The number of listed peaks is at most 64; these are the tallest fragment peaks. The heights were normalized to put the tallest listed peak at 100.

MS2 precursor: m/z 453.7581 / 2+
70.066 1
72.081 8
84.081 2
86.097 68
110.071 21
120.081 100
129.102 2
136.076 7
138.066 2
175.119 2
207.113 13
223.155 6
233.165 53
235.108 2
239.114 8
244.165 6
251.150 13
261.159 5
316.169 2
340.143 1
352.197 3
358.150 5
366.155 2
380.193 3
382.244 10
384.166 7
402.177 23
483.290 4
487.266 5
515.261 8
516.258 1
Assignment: FIYTHLL, probability 0.85
Mods: none | Elemental formula: C46H67N9O10 | Monoisotopic mass: 905.5011 Da | Explained intensity: 85% | Cleavages seen: 3 of 6 | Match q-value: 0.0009 | Precursor neutral mass: 905.502 Da | Residues the ladder does not order: F1-I2, H5-L7
Marked peaks:
mz,ion
86.097,imm(L/I)
110.071,imm(H)
120.081,imm(F)
136.076,imm(Y)
223.155,internal-HL-CO
233.165,a_2
239.114,internal-TH
251.150,internal-HL
261.159,b_2
352.197,internal-THL
382.244,y_3
384.166,internal-YTH-H2O
402.177,internal-YTH
483.290,y_4
515.261,internal-IYTH

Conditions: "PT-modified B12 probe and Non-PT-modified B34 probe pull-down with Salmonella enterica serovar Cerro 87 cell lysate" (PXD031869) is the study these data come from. organism=Salmonella enterica subsp. enterica serovar Cerro. Sample details: strain: Cerro 87; material: cell lysate pull-down; medium: LB; treatment: PT-modified DNA probe B12 pull-down. Proteins were subjected to digestion with trypsin. Instrument used: Q Exactive.